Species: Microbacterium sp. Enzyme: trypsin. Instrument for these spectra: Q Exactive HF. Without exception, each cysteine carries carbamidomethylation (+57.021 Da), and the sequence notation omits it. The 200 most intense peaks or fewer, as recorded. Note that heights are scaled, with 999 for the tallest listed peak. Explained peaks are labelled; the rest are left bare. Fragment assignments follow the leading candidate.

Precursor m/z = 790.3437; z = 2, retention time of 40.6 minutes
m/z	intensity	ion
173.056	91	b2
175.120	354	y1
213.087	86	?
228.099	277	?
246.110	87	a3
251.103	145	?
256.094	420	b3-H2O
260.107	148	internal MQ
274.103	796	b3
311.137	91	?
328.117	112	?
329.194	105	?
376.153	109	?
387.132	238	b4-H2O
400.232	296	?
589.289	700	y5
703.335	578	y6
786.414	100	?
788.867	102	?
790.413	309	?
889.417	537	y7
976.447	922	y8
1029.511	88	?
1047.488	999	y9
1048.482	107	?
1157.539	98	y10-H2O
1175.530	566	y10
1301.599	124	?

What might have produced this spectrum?
DGTMQASWNPSTER
Posterior probability: 0.99